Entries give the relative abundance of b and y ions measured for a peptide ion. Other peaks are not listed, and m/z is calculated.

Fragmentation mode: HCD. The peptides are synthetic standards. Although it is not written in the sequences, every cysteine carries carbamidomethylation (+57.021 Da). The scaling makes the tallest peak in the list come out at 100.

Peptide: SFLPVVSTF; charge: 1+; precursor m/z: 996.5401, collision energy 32
166.086:6.35 = y1
235.108:100.00 = b2
267.134:38.65 = y2
348.192:66.85 = b3
354.166:12.13 = y3
445.245:68.60 = b4
453.234:12.03 = y4
544.313:39.67 = b5
643.381:14.93 = b6
649.356:80.08 = y6
762.440:10.99 = y7

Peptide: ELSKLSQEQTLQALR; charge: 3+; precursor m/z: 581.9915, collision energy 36
175.119:35.60 = y1
243.134:4.32 = b2
288.203:12.01 = y2
359.240:41.09 = y3
487.299:100.00 = y4
571.345:3.61 = b5
600.383:75.05 = y5
658.377:4.90 = b6
701.430:94.24 = y6
751.420:14.21 = y13++
786.436:2.83 = b7
829.489:28.42 = y7
958.532:15.55 = y8
1173.622:11.22 = y10

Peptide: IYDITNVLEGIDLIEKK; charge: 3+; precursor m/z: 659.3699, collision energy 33
147.113:10.27 = y1
275.208:24.84 = y2
277.155:40.06 = b2
392.182:51.76 = b3
404.250:26.95 = y3
429.768:1.60 = y7++
458.279:3.83 = y8++
505.266:2.19 = b4
517.334:14.77 = y4
522.800:4.09 = y9++
579.342:10.60 = y10++
606.313:1.98 = b5
628.877:8.05 = y11++
630.419:25.98 = y5
685.898:14.37 = y12++
720.356:7.83 = b6
736.422:55.18 = y13++
745.445:30.86 = y6
792.964:21.35 = y14++
819.425:14.88 = b7
850.477:80.27 = y15++
858.529:8.66 = y7
915.551:83.54 = y8
932.009:47.29 = y16++
932.509:53.03 = b8
1044.594:74.32 = y9
1157.678:100.00 = y10
1256.746:19.19 = y11
1346.684:2.06 = b12
1370.789:16.46 = y12
1471.837:11.36 = y13